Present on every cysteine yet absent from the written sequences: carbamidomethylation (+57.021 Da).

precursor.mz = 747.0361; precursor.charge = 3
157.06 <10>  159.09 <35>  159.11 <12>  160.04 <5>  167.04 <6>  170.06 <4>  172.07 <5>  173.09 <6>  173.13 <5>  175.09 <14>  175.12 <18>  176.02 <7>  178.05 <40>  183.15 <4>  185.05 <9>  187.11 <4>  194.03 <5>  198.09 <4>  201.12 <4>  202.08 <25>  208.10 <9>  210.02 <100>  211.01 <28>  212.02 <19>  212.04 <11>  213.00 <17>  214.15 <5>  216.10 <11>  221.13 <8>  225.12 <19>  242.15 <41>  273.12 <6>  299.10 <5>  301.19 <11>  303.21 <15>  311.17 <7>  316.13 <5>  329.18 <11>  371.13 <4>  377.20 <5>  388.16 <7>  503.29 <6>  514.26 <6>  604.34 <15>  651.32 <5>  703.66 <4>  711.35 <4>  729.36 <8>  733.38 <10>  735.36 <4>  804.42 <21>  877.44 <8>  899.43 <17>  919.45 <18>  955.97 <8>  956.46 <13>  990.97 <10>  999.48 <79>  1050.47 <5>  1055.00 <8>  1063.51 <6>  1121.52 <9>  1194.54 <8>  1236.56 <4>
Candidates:
1. LQSIYERLDAMDAETAEKR, confident
Modifications: none
Theoretical neutral mass: 2238.0950 Da
Matched intensity: 46%
Bonds covered: 14 of 18
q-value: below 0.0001
Protein: ABC transporter F family member 1 (ABCF1, Q9FJH6)
Protein positions: 173-191
Observed mass: 2238.086 Da
Order not shown by the fragments: Y5-L8, A16-E17
Fragment annotation:
* 173.09 = internal TA
* 173.13 = internal SI-CO
* 175.12 = y1
* 198.09 = internal QS-H2O
* 201.12 = internal SI
* 214.15 = a2
* 216.10 = internal QS
* 225.12 = b2-NH3
* 242.15 = b2
* 301.19 = a3
* 303.21 = y2
* 311.17 = b3-H2O
* 329.18 = b3
* 503.29 = y4
* 514.26 = internal ERLD
* 604.34 = y5
* 733.38 = y6
* 804.42 = y7
* 899.43 = y15 2+
* 919.45 = y8
* 955.97 = y16 2+
* 956.46 = y16 2+ M+1
* 990.97 = y17-NH3 2+
* 999.48 = y17 2+
* 1050.47 = y9
* 1055.00 = y18-NH3 2+
* 1063.51 = y18 2+
* 1121.52 = y10
* 1236.56 = y11

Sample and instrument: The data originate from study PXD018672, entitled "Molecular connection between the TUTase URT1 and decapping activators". Taxonomy: Arabidopsis thaliana. The proteins had been digested by trypsin.